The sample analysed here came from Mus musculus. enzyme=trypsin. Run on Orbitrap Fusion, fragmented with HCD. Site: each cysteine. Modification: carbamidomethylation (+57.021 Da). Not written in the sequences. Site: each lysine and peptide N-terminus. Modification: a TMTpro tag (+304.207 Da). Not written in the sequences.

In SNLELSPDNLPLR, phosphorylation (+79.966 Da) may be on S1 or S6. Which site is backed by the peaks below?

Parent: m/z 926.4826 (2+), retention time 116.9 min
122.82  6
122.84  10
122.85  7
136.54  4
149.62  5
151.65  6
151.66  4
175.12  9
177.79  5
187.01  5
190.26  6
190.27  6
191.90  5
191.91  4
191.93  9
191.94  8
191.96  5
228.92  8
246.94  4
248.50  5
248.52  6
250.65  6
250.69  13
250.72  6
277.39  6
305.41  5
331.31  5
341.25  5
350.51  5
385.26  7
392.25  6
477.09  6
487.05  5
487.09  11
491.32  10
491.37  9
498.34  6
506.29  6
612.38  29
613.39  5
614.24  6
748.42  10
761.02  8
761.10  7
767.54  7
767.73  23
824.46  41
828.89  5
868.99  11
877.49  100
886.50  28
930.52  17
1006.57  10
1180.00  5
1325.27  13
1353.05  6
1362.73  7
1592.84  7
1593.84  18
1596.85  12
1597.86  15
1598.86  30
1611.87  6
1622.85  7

The modification lies on S6, hence SNLELS(+79.97)PDNLPLR. What is seen for b1 at 392.25, b2 at 506.29 and b4 at 748.42 fits S6 and does not fit S1.

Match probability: 0.99
Ion assignments: 877.49 prec-H3PO4++ | 824.46 y7 | 612.38 y5 | 930.52 b6-H3PO4 | 748.42 b4 | 1006.57 y9-H3PO4 | 175.12 y1 | 385.26 y3 | 1362.73 y12-H3PO4 | 498.34 y4 | 392.25 b1 | 506.29 b2